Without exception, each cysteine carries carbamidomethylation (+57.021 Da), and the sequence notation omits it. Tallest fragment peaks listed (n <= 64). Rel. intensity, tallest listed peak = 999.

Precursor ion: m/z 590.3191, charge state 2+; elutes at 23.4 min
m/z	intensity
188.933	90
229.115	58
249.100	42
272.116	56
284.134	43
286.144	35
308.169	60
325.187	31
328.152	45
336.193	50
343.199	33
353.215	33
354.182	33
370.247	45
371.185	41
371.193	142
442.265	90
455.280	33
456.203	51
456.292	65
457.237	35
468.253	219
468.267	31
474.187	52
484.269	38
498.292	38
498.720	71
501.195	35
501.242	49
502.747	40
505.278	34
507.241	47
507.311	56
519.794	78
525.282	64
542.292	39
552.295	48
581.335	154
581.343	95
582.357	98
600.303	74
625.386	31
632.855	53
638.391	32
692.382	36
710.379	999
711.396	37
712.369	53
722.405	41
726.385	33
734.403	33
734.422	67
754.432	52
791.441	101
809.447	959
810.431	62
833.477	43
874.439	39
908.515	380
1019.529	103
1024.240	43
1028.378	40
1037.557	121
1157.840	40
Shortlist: {"AAEVVEILAAHG": "99%"}
Modifications: none
Elemental formula: C52H86N14O17
Calculated monoisotopic mass: 1178.6295 Da
Backbone bonds with an ion: 7 of 11
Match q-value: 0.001
From protein: Probable glycine dehydrogenase (decarboxylating) subunit 1 (gcvPA, Q9A353)
Specificity: one end was not made by the enzyme
Fragment ions:
- y3, 284.134
- b4, 371.193
- internal-VEIL, 455.280
- y5, 468.253
- y6, 581.343
- y7, 710.379
- y8-H2O, 791.441
- y8, 809.447
- y9, 908.515
- y10, 1037.557

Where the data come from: This one is from Caulobacter vibrioides. Sample details: material: whole cells (total protein fraction). Protease: trypsin. Instrument of acquisition: timsTOF Pro.